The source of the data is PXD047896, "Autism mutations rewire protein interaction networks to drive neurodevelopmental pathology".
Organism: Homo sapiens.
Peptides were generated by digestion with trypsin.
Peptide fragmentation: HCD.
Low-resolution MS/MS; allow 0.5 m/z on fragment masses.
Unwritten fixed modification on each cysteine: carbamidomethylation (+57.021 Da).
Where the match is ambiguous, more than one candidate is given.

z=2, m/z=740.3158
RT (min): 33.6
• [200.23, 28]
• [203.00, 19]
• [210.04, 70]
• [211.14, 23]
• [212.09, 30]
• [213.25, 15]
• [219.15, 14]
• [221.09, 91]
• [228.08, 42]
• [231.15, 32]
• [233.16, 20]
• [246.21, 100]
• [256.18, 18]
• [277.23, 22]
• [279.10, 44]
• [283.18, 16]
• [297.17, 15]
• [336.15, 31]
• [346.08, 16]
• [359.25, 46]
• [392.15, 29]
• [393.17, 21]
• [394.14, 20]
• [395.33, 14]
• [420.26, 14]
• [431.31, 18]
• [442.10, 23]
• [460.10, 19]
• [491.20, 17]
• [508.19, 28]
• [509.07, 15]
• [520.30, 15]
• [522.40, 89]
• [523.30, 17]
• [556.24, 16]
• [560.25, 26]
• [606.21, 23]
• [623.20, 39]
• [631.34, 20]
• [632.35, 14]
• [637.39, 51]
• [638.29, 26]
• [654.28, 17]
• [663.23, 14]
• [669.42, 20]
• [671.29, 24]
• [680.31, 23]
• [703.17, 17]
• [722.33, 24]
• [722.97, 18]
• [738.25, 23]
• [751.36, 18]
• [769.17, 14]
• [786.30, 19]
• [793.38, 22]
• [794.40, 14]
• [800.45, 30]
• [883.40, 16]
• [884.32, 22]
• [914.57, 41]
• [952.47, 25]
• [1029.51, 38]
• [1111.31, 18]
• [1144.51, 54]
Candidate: GYDDDNYDYIVK (prob. 99%)
Formula: C66H90N14O25 | Calculated mass: 1478.6202 Da | Error: -2.1 ppm | Backbone bonds with an ion: 9 of 11 | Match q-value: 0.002 | Measured neutral mass: 1478.617 Da | Residues whose order the peaks leave open: G1-Y2, V11-K12
Fragment ions:
* 246.21 = y2
* 221.09 = b2
* 522.40 = y4
* 1144.51 = y9
* 637.39 = y5
* 359.25 = y3
* 914.57 = y7
* 1029.51 = y8
* 336.15 = b3
* 800.45 = y6
* 638.29 = y5 iso1
* 680.31 = b6
* 523.30 = y4 iso1
* 663.23 = b6-NH3